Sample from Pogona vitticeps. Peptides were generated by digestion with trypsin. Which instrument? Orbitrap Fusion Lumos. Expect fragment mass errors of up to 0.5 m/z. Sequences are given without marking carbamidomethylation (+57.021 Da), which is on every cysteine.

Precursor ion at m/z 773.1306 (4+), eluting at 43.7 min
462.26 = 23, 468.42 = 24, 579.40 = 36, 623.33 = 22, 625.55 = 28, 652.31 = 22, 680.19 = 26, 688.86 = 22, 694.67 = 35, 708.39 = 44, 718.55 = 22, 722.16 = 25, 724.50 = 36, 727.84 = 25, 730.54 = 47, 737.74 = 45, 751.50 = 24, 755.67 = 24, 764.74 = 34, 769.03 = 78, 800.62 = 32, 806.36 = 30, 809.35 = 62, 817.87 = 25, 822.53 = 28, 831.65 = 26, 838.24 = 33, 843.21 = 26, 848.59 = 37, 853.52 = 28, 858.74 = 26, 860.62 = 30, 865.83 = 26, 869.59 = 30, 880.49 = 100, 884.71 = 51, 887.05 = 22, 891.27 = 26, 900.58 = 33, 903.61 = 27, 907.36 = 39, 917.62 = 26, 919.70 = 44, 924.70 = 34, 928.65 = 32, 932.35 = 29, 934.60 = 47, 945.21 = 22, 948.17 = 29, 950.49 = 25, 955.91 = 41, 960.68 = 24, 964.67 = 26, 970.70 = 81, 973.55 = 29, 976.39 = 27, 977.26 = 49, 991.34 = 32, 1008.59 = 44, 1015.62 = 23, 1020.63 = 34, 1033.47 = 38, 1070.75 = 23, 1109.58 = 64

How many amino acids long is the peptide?
It has 27 residues.

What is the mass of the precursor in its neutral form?
(m/z − 1.00728) × 4 = 3088.493 Da.

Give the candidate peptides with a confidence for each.
GDFKDEEETVTTKHIHITQATETTTTR
Probability correct: 0.99
Other candidates: none

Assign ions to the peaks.
579.40 = y5 | 708.39 = y6 | 737.74 = b19+++ | 809.35 = y7 or b14++ | 860.62 = y15-H2O++ | 869.59 = y15++ | 880.49 = y8 | 932.35 = b8-H2O | 934.60 = b16++ | 950.49 = b8 | 970.70 = y17++ | 991.34 = b17++ | 1008.59 = y9 | 1033.47 = b9-H2O | 1070.75 = y19++ | 1109.58 = y10

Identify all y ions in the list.
y5, y6, y8, y9, y10, y15, y17 and y19.

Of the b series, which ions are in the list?
b8, b16, b17 and b19.

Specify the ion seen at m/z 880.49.
Ion: y8. m/z: 880.49. Corresponds to the last 8 residues (ATETTTTR), charge 1+.